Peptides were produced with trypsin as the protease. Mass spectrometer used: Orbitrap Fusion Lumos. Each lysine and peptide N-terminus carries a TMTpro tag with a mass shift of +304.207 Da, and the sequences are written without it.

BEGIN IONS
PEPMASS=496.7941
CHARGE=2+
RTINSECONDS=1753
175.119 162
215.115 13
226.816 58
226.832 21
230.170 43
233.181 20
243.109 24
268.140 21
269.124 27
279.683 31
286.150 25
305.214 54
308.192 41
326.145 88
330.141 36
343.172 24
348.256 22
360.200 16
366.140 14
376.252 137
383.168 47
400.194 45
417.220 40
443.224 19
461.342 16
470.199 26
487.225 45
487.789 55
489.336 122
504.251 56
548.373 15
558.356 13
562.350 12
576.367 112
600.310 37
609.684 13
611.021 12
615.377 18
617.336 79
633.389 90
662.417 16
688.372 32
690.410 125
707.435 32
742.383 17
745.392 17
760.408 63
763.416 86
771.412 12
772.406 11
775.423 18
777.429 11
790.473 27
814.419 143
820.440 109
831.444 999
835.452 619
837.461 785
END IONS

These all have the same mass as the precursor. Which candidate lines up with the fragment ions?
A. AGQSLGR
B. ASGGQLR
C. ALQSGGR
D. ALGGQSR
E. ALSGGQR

Selected: E, ALSGGQR. Matched b and y fragment ions: 3 for A, 3 for B, 5 for C, 5 for D and 10 for E.

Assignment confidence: 99%
Ions assigned: 175.119 y(1); 243.109 internal GGQ; 286.150 y(2)-17; 305.214 cleaved tag; 330.141 internal SGGQ; 343.172 y(3)-17; 348.256 a(1); 360.200 y(3); 376.252 b(1); 400.194 y(4)-17; 417.220 y(4); 461.342 a(2); 487.225 y(5)-17; 487.789 prec-18^2+; 489.336 b(2); 504.251 y(5); 548.373 a(3); 558.356 b(3)-18; 576.367 b(3); 600.310 y(6)-17; 615.377 b(4)-18; 617.336 y(6); 633.389 b(4); 662.417 a(5); 690.410 b(5)